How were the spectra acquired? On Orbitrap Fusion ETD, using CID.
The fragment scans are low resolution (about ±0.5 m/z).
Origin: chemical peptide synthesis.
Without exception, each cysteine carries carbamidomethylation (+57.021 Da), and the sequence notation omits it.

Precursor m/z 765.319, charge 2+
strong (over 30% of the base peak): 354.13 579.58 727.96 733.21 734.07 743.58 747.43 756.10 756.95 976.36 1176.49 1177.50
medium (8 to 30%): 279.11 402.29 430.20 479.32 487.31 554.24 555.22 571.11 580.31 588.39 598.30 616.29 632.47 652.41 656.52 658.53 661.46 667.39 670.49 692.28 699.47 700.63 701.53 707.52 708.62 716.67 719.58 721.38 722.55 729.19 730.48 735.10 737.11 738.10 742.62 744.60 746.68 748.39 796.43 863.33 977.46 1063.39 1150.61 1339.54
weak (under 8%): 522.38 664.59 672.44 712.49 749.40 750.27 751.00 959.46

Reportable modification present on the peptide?
No, none.

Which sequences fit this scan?
KDDMDEEISIYDG (very strong, 99%)

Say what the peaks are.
[(354.13, "y3"), (554.24, "y5"), (667.39, "y6"), (796.43, "y7"), (863.33, "b7"), (976.36, "b8"), (1063.39, "b9"), (1176.49, "b10"), (1339.54, "b11"), (670.49, "b11 2+"), (727.96, "b12 2+"), (959.46, "b8-NH3"), (756.10, "p-H2O 2+"), (555.22, "y5 isotope"), (977.46, "b8 isotope"), (1177.50, "b10 isotope")]

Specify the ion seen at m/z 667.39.
m/z 667.39 is y6: the last 6 residues (ISIYDG), charge 1+.

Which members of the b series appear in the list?
b7, b8, b9, b10, b11 and b12.

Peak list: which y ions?
y3, y5, y6 and y7.